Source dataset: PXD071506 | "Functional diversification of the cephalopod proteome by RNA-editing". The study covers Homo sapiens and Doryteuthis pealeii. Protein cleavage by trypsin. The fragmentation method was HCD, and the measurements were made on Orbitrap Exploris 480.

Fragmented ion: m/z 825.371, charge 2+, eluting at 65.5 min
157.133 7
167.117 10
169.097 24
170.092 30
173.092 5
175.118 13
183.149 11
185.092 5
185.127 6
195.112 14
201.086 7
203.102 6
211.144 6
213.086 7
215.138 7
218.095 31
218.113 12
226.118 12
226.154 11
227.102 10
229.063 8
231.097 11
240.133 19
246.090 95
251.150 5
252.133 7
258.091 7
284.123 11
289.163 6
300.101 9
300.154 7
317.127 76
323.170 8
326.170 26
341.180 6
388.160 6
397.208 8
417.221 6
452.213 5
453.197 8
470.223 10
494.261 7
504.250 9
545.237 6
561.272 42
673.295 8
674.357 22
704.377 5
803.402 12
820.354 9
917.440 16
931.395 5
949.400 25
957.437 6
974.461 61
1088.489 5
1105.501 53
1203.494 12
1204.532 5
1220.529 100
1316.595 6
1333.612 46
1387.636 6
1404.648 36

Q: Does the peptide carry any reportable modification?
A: None.

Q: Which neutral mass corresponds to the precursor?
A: The neutral mass is 1648.727 Da, from (m/z − 1.00728) × 2.

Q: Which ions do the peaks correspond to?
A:
175.118	y1+ +R
289.163	y2+ +N
417.221	y3+ +Q
504.250	y4+ +S
561.272	y5+ +G
674.357	y6+ +I
803.402	y7+ +E
917.440	y8+ +N
974.461	y9+ +G
1105.501	y10+ +M
1220.529	y11+ +D
1333.612	y12+ +I
1404.648	y13+ +A
246.090	b2+ +NM
317.127	b3+ +A
545.237	b5+ +ID
957.437	y9-NH3+
1203.494	y11-NH3+
1316.595	y12-NH3+
229.063	b2-NH3+
300.101	b3-NH3+
218.095	a2+
157.133	AI-CO internal
185.127	AI internal
300.154	AID internal

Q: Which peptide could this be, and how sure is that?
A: NMAIDMGNEIGSQNR
Confidence: near certain, 99%
Other contenders: none